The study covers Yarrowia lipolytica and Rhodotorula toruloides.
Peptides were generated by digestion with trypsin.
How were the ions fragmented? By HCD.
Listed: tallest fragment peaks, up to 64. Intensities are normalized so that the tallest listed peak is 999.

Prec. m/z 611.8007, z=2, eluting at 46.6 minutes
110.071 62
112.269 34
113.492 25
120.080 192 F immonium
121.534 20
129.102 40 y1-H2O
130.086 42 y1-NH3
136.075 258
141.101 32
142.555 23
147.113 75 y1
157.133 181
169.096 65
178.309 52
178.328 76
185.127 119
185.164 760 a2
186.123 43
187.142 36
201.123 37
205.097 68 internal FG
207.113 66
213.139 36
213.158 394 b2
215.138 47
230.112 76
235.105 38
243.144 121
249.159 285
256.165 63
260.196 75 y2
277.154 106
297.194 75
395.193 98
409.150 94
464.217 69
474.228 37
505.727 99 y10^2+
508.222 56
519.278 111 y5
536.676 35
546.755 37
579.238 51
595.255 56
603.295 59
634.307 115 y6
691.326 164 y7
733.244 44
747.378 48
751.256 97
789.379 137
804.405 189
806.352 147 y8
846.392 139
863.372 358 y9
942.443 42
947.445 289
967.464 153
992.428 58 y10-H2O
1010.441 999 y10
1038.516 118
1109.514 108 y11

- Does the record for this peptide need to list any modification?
  No, none to report.

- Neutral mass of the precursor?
  Using (m/z − 1.00728) × 2, the mass is 1221.587 Da.

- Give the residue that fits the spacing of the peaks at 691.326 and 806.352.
  The residue mass of aspartate (D) is 115.027, which matches the gap of 115.026.

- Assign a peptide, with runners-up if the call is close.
  IVFGDGDGSDIK
Confidence: near certain, 99%

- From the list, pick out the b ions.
  b2.

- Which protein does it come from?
  Aliphatic nitrilase (Rt10032_c18g6081, A0A511KRB4, Rhodotorula toruloides), residues 139 to 150 (other genes whose proteins hold it: 2).

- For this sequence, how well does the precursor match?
  theoretical_mz=611.8011; error=-0.7 ppm.